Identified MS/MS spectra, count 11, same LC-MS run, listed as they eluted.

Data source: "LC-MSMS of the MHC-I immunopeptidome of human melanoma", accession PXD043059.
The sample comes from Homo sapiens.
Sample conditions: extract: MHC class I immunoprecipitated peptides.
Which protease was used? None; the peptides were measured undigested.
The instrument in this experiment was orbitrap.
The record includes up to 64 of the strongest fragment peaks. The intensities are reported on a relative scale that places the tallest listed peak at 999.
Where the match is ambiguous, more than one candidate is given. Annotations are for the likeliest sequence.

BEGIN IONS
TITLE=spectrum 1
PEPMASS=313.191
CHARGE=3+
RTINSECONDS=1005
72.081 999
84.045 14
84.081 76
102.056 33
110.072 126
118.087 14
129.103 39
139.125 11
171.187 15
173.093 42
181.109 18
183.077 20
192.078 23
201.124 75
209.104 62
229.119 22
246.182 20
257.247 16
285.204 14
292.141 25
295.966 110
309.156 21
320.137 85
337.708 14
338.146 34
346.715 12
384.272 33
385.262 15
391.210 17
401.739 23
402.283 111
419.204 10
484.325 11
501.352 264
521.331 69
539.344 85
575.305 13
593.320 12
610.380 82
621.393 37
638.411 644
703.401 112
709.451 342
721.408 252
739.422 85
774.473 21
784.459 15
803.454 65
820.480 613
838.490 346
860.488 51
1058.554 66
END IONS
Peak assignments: 72.08 immonium V, 84.05 immonium E-H2O, 84.08 immonium K-NH3, 102.06 immonium E, 110.07 immonium H, 118.09 y1, 181.11 AH-CO internal, 201.12 a2, 209.10 AH internal, 229.12 b2, 246.18 y2, 285.20 RK internal, 320.14 EAH-H2O internal, 338.15 EAH internal, 346.72 y6-NH3++, 384.27 y3-H2O, 401.74 b7-H2O++, 402.28 y3, 419.20 b4-H2O, 484.33 y4-NH3, 501.35 y4, 521.33 HVRK internal, 638.41 y5, 709.45 y6, 803.45 b7-NH3, 820.48 b7, 838.49 y7
Candidates: {"VEAHVRKV": "99%"}
Mods: none
Molecular formula: C41H72N14O11
Share of listed intensity explained: 78%
Protein: SWI/SNF complex subunit SMARCC2 (SMARCC2, Q8TAQ2)
Organism: Homo sapiens
Order not shown by the fragments: none

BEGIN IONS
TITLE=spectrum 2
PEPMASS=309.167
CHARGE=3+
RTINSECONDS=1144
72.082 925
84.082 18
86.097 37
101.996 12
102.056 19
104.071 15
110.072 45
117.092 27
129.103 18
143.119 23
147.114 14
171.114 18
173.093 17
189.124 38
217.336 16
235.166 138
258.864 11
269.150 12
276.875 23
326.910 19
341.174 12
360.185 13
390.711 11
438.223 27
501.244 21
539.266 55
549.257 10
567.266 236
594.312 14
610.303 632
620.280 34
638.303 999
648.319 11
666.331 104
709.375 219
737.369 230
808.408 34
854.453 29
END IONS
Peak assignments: 72.08 immonium V, 102.06 immonium E, 110.07 immonium H, 171.11 y2-H2O, 173.09 a2, 189.12 y2, 360.19 b7-H2O++, 438.22 RSGH internal, 501.24 b5, 638.30 b6, 709.38 a7, 737.37 b7, 808.41 b8, 854.45 y8
Candidates: {"AERSGHVAV": "99%"}
Mods: none
Molecular formula: C38H64N14O13
Share of listed intensity explained: 64%
Protein: Kelch domain-containing protein 2 (KLHDC2, Q9Y2U9)
Organism: Homo sapiens
Order not shown by the fragments: E2-G5

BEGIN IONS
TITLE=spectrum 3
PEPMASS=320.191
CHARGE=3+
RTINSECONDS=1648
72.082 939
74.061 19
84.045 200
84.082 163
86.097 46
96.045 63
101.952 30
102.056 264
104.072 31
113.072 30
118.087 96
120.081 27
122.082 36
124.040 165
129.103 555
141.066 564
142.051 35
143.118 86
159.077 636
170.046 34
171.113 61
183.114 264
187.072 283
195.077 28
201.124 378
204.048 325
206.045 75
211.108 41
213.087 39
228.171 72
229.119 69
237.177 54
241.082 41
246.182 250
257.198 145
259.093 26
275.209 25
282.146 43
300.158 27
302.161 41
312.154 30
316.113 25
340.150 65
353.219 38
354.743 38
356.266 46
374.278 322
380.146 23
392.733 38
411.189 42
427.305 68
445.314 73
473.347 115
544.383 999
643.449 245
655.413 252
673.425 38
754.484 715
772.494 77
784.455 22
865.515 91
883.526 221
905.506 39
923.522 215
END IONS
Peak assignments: 72.08 immonium V, 84.05 immonium E-H2O, 84.08 immonium K-NH3, 102.06 immonium E, 118.09 y1, 143.12 VA-CO internal, 159.08 a2, 171.11 VA internal, 187.07 b2, 201.12 EV-CO internal, 211.11 EV-H2O internal, 228.17 y2-H2O, 229.12 EV internal, 237.18 y4++, 241.08 EE-H2O internal, 246.18 y2, 257.20 KK internal, 259.09 EE internal, 282.15 EVA-H2O internal, 300.16 EVA internal, 316.11 b3, 356.27 y3-H2O, 374.28 y3, 427.31 AVKK internal, 473.35 y4, 544.38 y5, 643.45 y6, 754.48 y7-H2O, 772.49 y7, 883.53 y8-H2O
Candidates: {"GEEVAVKKV": "99%"}
Mods: none
Molecular formula: C42H75N11O14
Share of listed intensity explained: 66%
Protein: Mitogen-activated protein kinase kinase kinase 12 (MAP3K12, Q12852)
Organism: Homo sapiens
Order not shown by the fragments: G1-E2

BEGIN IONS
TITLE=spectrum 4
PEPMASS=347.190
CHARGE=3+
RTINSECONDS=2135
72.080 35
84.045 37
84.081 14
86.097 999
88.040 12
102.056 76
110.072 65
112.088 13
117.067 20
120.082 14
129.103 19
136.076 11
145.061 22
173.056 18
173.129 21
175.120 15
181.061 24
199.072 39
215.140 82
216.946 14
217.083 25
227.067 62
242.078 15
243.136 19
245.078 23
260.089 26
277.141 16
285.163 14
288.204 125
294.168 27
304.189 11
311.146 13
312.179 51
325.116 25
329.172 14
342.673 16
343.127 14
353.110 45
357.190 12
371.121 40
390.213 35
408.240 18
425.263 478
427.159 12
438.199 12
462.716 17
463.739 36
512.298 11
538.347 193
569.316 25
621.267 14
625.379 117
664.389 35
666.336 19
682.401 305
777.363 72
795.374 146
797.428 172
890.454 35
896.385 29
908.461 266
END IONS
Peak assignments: 84.05 immonium E-H2O, 86.10 immonium L/I, 88.04 immonium D, 102.06 immonium E, 110.07 immonium H, 112.09 immonium R-NH3, 117.07 GS-CO internal, 145.06 GS internal, 173.06 DG internal, 215.14 a2, 217.08 ED-CO internal, 227.07 ED-H2O internal, 242.08 DGS-H2O internal, 243.14 b2, 245.08 ED internal, 260.09 DGS internal, 288.20 y2, 294.17 HR internal, 304.19 y5-H2O++, 390.21 y7-H2O++, 408.24 y3-NH3, 425.26 y3, 463.74 y8++, 538.35 y4, 625.38 y5, 664.39 y6-H2O, 682.40 y6, 797.43 y7, 890.45 b8-H2O, 908.46 b8
Candidates: {"IEDGSIHRI": "99%"}
Mods: none
Molecular formula: C44H74N14O15
Share of listed intensity explained: 80%
Protein: Succinate dehydrogenase [ubiquinone] flavoprotein subunit, mitochondrial (SDHA, P31040)
Organism: Homo sapiens
Order not shown by the fragments: none

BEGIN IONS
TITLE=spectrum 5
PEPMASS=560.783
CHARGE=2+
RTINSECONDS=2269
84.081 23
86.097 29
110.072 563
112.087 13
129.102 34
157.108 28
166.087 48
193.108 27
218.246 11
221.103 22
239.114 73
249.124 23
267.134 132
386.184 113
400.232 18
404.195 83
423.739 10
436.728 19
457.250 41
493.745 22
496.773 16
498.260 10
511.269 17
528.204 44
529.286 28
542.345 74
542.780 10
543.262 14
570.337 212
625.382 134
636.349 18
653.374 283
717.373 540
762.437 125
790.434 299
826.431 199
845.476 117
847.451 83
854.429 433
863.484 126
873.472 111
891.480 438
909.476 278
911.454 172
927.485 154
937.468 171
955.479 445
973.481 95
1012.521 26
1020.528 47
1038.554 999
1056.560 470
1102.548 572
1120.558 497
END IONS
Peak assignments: 86.10 immonium L/I, 110.07 immonium H, 112.09 immonium R-NH3, 166.09 y1, 249.12 y2-H2O, 267.13 y2, 386.18 y3-H2O, 400.23 b4, 404.20 y3, 457.25 b5, 542.35 a6, 570.34 b6, 653.37 b7-CH4SO, 717.37 b7, 790.43 b8-CH4SO, 826.43 a8, 854.43 b8, 891.48 b9-CH4SO, 927.49 a9, 937.47 b9-H2O, 955.48 b9, 1120.56 precursor
Candidates: {"RTAAGLM[+15.9949]HTF": "99%"}
Mods: oxidation on M7
Molecular formula: C48H77N15O14S
Share of listed intensity explained: 56%
Order not shown by the fragments: R1-A4

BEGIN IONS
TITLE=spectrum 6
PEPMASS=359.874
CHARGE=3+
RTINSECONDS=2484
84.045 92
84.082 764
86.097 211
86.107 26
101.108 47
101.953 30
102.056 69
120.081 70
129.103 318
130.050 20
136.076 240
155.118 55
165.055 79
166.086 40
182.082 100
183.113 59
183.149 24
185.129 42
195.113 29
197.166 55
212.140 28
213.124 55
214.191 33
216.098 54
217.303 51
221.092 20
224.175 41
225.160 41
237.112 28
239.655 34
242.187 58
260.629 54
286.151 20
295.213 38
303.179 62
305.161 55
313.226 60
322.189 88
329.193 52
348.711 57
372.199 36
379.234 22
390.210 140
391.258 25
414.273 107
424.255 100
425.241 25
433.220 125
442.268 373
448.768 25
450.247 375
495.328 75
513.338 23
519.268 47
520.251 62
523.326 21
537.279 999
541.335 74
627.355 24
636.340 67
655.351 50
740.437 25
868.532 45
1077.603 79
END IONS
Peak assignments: 84.05 immonium E-H2O, 84.08 immonium K-NH3, 86.10 immonium L/I, 101.11 a1, 102.06 immonium E, 120.08 immonium F, 166.09 y1, 185.13 LA internal, 213.12 b4-NH3++, 214.19 a2, 216.10 SQ internal, 224.18 b2-H2O, 225.16 b2-NH3, 242.19 b2, 260.63 y4-NH3++, 295.21 b3-H2O, 305.16 y2-NH3, 313.23 b3, 322.19 y2, 372.20 SQR internal, 414.27 a4, 424.26 b4-H2O, 425.24 b4-NH3, 433.22 y3-NH3, 442.27 b4, 450.25 y3, 513.34 a5, 519.27 y4-H2O, 520.25 y4-NH3, 523.33 b5-H2O, 537.28 y4, 541.34 b5, 1077.60 precursor
Candidates: {"KLAEVSQRF": "99%"}
Mods: none
Molecular formula: C48H80N14O14
Share of listed intensity explained: 70%
Protein: Microtubule-actin cross-linking factor 1, isoforms 1/2/3/4/5 (MACF1, Q9UPN3)
Organism: Homo sapiens
Order not shown by the fragments: K1-L2

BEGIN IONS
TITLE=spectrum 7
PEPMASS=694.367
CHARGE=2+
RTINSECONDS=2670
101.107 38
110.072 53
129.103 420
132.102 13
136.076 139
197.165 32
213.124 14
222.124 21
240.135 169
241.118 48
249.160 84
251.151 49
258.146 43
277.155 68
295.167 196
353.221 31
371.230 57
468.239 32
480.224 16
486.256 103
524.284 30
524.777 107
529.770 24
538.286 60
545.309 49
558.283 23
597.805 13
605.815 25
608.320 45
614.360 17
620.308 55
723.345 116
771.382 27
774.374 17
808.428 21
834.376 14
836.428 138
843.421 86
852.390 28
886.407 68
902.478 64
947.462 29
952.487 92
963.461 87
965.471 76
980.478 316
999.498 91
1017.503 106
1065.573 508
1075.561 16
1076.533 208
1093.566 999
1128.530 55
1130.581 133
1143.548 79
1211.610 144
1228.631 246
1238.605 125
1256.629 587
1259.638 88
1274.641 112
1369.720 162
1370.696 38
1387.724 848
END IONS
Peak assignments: 101.11 a1, 110.07 immonium H, 132.10 y1, 136.08 immonium Y, 240.14 b2-H2O, 241.12 b2-NH3, 251.15 HL internal, 258.15 b2, 277.16 y2-H2O, 295.17 y2, 353.22 b3-H2O, 371.23 b3, 468.24 b4-H2O, 480.22 NDHL internal, 486.26 b4, 538.29 b9-H2O++, 545.31 y4, 614.36 b5, 620.31 b10-NH3++, 774.37 y6, 843.42 b7, 902.48 y7, 952.49 a8, 963.46 b8-NH3, 980.48 b8, 999.50 y8-H2O, 1017.50 y8, 1065.57 a9, 1075.56 b9-H2O, 1076.53 b9-NH3, 1093.57 b9, 1130.58 y9, 1228.63 a10, 1238.61 b10-H2O, 1256.63 b10, 1259.64 y10, 1387.72 precursor
Candidates: {"KEIDKNDHLYI": "99%"}
Mods: none
Molecular formula: C62H98N16O20
Share of listed intensity explained: 75%
Protein: Melanoma-associated antigen D2 (MAGED2, Q9UNF1)
Organism: Homo sapiens
Order not shown by the fragments: N6-D7

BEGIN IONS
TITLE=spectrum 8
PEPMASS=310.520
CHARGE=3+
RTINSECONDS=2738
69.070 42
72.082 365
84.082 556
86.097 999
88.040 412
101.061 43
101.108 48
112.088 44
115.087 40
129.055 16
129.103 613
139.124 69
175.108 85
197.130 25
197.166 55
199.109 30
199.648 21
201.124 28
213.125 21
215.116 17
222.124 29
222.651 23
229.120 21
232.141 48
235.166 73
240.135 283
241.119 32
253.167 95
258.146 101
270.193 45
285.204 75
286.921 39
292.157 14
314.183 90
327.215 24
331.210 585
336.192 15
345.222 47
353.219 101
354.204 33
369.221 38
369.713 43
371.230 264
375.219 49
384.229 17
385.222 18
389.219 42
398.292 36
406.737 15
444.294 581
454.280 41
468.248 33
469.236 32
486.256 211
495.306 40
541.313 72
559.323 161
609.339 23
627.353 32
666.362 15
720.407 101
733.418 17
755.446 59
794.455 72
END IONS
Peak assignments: 72.08 immonium V, 84.08 immonium K-NH3, 86.10 immonium L/I, 88.04 immonium D, 101.11 a1, 112.09 immonium R-NH3, 175.11 y2, 201.12 LD-CO internal, 222.65 y4++, 229.12 LD internal, 240.14 b2-H2O, 241.12 b2-NH3, 258.15 b2, 270.19 LR internal, 314.18 y3-NH3, 327.22 LRG internal, 331.21 y3, 353.22 b3-H2O, 354.20 b3-NH3, 369.22 b6-H2O++, 369.71 b6-NH3++, 371.23 b3, 385.22 DLR internal, 406.74 b7++, 444.29 y4, 468.25 b4-H2O, 486.26 b4, 541.31 y5-H2O, 559.32 y5, 755.45 b6, 794.46 b7-H2O
Candidates: {"KELDLRGV": "99%"}
Mods: none
Molecular formula: C40H72N12O13
Share of listed intensity explained: 74%
Order not shown by the fragments: K1-E2

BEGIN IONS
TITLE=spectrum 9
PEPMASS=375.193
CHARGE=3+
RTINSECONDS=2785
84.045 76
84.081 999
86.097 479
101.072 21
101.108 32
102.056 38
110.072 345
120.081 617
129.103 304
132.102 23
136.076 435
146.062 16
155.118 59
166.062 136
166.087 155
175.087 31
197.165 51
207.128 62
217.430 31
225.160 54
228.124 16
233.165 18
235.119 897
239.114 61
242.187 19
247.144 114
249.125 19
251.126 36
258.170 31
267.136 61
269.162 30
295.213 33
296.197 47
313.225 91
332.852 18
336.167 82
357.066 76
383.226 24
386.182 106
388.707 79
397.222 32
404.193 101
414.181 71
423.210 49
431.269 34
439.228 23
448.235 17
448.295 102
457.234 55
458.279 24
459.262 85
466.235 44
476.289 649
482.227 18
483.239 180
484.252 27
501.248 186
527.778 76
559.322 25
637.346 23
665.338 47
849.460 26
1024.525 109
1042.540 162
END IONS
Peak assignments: 84.08 immonium K-NH3, 86.10 immonium L/I, 101.11 a1, 110.07 immonium H, 120.08 immonium F, 136.08 immonium Y, 166.09 y1, 225.16 b2-NH3, 235.12 PH internal, 239.11 HT internal, 242.19 b2, 249.13 y2-H2O, 251.13 y4++, 267.14 y2, 295.21 b3-H2O, 296.20 b3-NH3, 313.23 b3, 336.17 PHT internal, 386.18 y3-H2O, 404.19 y3, 448.30 a4, 458.28 b4-H2O, 459.26 b4-NH3, 476.29 b4, 483.24 y4-H2O, 501.25 y4, 559.32 b5-CH4SO
Candidates: {"KLAYM[+15.9949]PHTF": "99%"}
Mods: oxidation on M5
Molecular formula: C53H78N12O13S
Share of listed intensity explained: 74%
Protein: UDP-N-acetylglucosamine--peptide N-acetylglucosaminyltransferase 110 kDa subunit (OGT, O15294)
Organism: Homo sapiens
Order not shown by the fragments: K1-L2

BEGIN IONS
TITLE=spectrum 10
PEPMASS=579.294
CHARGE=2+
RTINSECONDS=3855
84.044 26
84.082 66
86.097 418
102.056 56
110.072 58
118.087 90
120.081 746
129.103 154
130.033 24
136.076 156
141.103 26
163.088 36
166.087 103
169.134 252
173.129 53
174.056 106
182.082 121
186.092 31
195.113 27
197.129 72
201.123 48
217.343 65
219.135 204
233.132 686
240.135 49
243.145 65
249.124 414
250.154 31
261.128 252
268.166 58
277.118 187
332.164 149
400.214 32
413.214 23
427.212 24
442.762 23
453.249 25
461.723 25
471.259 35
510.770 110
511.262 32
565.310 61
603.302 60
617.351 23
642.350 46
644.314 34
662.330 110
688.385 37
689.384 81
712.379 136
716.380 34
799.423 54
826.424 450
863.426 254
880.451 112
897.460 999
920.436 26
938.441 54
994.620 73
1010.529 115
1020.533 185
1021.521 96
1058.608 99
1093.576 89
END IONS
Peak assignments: 86.10 immonium L/I, 120.08 immonium F, 136.08 immonium Y, 182.08 y1, 197.13 b2-CH4SO, 233.13 a2, 261.13 b2, 268.17 b3-CH4SO, 332.16 b3, 565.31 y4, 712.38 y5, 799.42 b7-CH4SO, 826.42 y6, 863.43 b7, 897.46 y7
Candidates: {"M[+15.9949]LANFRNIY": "99%"}
Mods: oxidation on M1
Molecular formula: C52H80N14O14S
Share of listed intensity explained: 55%
Protein: Zinc finger MYM-type protein 1 (ZMYM1, Q5SVZ6)
Organism: Homo sapiens
Order not shown by the fragments: M1-L2, R6-N7

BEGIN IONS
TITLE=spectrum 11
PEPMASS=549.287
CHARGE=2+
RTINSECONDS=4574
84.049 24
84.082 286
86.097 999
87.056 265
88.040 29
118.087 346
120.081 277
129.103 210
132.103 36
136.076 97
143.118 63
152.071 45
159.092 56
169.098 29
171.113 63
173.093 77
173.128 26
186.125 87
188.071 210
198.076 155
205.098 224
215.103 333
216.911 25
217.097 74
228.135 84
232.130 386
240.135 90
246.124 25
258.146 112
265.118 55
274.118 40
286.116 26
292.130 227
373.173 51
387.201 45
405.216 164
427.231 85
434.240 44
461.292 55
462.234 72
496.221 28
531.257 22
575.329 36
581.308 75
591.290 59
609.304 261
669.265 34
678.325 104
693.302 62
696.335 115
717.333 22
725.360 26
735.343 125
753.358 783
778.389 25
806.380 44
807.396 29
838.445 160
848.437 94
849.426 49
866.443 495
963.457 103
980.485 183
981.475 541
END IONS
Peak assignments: 84.08 immonium K-NH3, 86.10 immonium L/I, 87.06 immonium N, 118.09 y1, 120.08 immonium F, 143.12 GL-CO internal, 171.11 GL internal, 205.10 FG internal, 215.10 y2-NH3, 228.14 LN internal, 232.13 y2, 240.14 b2-H2O, 258.15 b2, 274.12 GFS-H2O internal, 292.13 GFS internal, 387.20 b3-H2O, 405.22 b3, 434.24 a4, 462.23 b4, 581.31 a5, 591.29 b5-H2O, 609.30 b5, 678.33 b6-H2O, 696.34 b6, 725.36 a7, 735.34 b7-H2O, 753.36 b7, 838.45 a8, 848.44 b8-H2O, 866.44 b8, 963.46 b9-NH3, 980.49 b9
Candidates: {"KEFGFSGLNV": "99%"}
Mods: none
Molecular formula: C51H76N12O15
Share of listed intensity explained: 74%
Protein: Cytoskeleton-associated protein 5 (CKAP5, Q14008)
Organism: Homo sapiens
Order not shown by the fragments: K1-E2